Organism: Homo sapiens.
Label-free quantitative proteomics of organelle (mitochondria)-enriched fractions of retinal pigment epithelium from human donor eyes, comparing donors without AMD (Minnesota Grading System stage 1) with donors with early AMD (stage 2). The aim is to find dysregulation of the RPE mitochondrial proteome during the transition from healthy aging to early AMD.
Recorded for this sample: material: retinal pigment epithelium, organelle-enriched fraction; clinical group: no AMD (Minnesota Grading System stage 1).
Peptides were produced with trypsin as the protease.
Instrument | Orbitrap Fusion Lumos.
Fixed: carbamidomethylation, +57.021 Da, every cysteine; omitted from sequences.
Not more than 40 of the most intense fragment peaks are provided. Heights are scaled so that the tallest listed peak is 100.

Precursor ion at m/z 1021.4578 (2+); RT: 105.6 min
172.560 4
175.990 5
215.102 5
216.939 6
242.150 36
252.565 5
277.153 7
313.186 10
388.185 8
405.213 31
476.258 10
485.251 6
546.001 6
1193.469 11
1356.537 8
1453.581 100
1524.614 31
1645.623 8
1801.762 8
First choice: LQYLAPYSGCSMGEYFR [high, 90%]
Elemental formula: C92H132N22O27S2
Monoisotopic mass: 2040.9074 Da
Intensity explained: 78%
Cleavages seen: 7 of 16
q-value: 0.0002
Protein match: ATP synthase F(1) complex subunit alpha, mitochondrial (ATP5F1A, P25705)
Location: 285-301
Species: Homo sapiens
Precursor neutral mass: 2040.901 Da
Specificity: one end was not made by the enzyme
Order not shown by the fragments: L1-Q2, S8-E14, Y15-R17
Labelled peaks: y12 at 1453.581 | b2 at 242.150 | y13 at 1524.614 | b3 at 405.213 | y10 at 1193.469 | y11 at 1356.537 | b3-NH3 at 388.185 | int(YL) at 277.153 | y3 at 485.251